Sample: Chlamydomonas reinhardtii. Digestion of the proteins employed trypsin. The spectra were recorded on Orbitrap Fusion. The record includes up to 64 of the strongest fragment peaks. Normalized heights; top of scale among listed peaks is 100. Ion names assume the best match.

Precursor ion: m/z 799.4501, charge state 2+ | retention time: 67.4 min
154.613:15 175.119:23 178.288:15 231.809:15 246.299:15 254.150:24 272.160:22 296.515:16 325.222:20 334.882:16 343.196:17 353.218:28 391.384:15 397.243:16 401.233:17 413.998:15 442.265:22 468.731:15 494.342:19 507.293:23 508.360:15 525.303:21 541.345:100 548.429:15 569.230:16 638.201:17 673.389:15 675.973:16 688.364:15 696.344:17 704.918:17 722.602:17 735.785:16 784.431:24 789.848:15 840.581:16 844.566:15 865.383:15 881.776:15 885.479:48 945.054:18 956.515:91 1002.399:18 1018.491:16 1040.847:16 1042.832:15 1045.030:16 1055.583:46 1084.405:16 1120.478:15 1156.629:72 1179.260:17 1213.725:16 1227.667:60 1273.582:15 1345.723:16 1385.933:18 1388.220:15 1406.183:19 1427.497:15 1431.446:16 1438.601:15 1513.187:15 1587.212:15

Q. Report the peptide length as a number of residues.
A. It contains 16 residues.

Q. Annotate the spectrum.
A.
175.119 y1
541.345 y5
784.431 y7
885.479 y8
956.515 y9
1055.583 y10
1156.629 y11
1227.667 y12
272.160 b3
442.265 b5
254.150 b3-H2O
353.218 b4-H2O
525.303 b6-H2O
343.196 internal ATVA

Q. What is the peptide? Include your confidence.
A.
1) LGTVATVATQDPAVVR [firm, 99%]

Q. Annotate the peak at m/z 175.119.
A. m/z: 175.119 | Ion: y1 | Description: the last residue (R), charge 1+

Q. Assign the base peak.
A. m/z 541.345 is due to y5, that is, the last 5 residues (PAVVR), charge 1+.

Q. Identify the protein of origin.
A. Leucine zipper transcription factor-like protein 1 (182390m, D5LAZ0), residues 139 to 154 (other genes whose proteins hold it: 1).

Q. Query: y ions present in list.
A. y1, y5, y7, y8, y9, y10, y11 and y12.